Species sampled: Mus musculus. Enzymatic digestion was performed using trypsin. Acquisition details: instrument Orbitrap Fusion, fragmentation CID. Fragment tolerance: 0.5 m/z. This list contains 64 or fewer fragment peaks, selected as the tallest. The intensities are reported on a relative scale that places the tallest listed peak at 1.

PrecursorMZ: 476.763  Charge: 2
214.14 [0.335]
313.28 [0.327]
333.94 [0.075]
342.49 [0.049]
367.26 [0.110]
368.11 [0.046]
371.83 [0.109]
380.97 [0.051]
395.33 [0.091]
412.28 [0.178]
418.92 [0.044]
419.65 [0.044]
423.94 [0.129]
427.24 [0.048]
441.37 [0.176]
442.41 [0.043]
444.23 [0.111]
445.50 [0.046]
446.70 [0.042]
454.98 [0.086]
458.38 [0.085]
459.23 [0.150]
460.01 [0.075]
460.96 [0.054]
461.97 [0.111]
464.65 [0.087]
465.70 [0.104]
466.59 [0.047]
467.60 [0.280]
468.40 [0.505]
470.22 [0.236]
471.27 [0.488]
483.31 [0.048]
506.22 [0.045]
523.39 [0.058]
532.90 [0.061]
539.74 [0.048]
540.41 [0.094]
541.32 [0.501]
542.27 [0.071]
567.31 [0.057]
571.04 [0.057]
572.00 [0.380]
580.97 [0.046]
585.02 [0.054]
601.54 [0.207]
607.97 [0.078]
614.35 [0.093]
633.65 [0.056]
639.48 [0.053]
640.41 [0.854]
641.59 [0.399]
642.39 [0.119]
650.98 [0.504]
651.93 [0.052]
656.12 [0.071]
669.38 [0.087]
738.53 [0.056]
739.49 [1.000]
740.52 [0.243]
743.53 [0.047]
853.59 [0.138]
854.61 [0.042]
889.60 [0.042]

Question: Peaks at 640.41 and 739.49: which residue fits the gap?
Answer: Peak-to-peak difference 99.08; matches valine (V), residue mass 99.07.

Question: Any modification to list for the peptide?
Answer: Yes. Present: a heavy SILAC label on K8.

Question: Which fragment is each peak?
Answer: y4 = 541.32, y5 +V = 640.41, y6 +V = 739.49, y7 +N = 853.59, y7++ = 427.24, b2 +VN = 214.14, b3 +V = 313.28, b6 +VEQ = 669.38, b4-NH3 or y3-NH3 = 395.33, y3 or b4 = 412.28, y4 isotope = 542.27, y5 isotope = 641.59, y6 isotope = 740.52, y7 isotope = 854.61

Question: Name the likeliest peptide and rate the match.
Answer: VNVVEQEK(+8.01)
How sure: very strong
Other candidates: -

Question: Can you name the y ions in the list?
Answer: y4, y5, y6 and y7.